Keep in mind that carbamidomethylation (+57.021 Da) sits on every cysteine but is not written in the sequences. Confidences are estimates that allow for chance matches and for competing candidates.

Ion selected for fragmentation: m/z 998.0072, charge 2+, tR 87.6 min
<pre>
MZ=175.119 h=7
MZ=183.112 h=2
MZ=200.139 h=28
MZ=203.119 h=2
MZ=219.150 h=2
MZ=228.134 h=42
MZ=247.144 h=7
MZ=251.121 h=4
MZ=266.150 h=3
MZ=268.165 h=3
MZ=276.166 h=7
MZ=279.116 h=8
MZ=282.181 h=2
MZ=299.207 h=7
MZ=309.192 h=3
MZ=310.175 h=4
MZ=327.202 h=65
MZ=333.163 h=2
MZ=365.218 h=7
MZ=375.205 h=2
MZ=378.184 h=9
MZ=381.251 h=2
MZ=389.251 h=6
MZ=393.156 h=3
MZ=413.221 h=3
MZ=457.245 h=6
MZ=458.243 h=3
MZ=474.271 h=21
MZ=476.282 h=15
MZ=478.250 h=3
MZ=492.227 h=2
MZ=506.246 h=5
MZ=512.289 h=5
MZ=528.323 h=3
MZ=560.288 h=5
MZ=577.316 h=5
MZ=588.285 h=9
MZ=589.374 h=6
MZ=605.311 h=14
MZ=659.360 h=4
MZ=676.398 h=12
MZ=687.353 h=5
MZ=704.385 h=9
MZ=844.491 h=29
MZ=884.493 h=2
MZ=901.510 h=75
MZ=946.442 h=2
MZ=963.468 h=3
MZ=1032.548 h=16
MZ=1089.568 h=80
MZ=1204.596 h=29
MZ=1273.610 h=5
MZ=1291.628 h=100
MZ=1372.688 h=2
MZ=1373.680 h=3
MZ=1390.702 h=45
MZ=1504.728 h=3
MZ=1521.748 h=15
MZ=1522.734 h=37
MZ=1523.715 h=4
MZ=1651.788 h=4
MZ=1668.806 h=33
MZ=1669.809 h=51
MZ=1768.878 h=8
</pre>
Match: NLVFMVSDGMGPASLSLTR [near certain]
Molecular formula: C86H143N23O27S2
Calculated monoisotopic mass: 1993.9965 Da
Error: +1.7 ppm
Intensity explained: 87%
Cleavages seen: 15 of 18
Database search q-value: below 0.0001
Source protein: Alkaline phosphatase (SMACR_01952, A0A8S8ZLL2)
Location: 95-113
Organism: Sordaria macrospora
Labelled peaks:
ion	m/z
y1+	175.119
a2+	200.139
int. VF-CO	219.150
b2+	228.134
int. VF	247.144
int. FM-CO	251.121
y2+	276.166
int. FM	279.116
a3+	299.207
b3-H2O+	309.192
b3-NH3+	310.175
b3+	327.202
int. VFM	378.184
y3+	389.251
b4-NH3+	457.245
b4+	474.271
y4+	476.282
a5+	577.316
b5-NH3+	588.285
b5+	605.311
y6+	676.398
b6-NH3+	687.353
b6+	704.385
y8+	844.491
y9+	901.510
b9-NH3+	946.442
b9+	963.468
y10+	1032.548
y11+	1089.568
y12+	1204.596
y13-H2O+	1273.610
y13+	1291.628
y14-H2O+	1372.688
y14-NH3+	1373.680
y14+	1390.702
y15+	1521.748
y16-NH3+	1651.788
y16+	1668.806
y16+ iso1	1669.809

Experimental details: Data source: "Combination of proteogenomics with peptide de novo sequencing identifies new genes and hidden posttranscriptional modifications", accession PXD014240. This sample is of Sordaria macrospora origin. The sample: strain: R19027 (wild type); genotype: wild type; genome: PRJNA391581; material: mycelium; time: 7 days; medium: BMM liquid medium; method: trypsin digestion, pH 8. Enzyme: trypsin.